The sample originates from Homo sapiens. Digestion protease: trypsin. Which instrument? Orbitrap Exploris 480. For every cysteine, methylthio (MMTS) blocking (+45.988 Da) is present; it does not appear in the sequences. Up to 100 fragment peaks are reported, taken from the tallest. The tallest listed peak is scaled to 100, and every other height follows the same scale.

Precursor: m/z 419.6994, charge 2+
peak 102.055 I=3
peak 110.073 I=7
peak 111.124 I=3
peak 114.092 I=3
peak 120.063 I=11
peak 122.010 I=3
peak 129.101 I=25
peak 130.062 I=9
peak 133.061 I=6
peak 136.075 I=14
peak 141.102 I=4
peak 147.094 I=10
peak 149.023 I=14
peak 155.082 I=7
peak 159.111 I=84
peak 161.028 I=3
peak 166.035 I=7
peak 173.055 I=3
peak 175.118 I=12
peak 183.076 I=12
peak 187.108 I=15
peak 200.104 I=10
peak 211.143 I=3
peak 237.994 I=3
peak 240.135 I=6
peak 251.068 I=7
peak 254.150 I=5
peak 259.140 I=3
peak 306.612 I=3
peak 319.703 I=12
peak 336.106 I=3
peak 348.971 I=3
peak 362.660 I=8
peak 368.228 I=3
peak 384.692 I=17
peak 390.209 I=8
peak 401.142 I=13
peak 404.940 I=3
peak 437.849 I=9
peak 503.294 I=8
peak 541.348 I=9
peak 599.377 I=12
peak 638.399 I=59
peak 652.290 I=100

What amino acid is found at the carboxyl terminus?
R = arginine.

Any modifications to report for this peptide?
No, nothing to report.

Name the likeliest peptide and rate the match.
SVCINTR
Confidence: 85%
Lower-ranked matches: another sequence or form (prob. 15%)

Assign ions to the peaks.
159.111 → a2
175.118 → y1
187.108 → b2
259.140 → y2-NH3
336.106 → b3
390.209 → y3
503.294 → y4
652.290 → y5

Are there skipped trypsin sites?
No missed sites.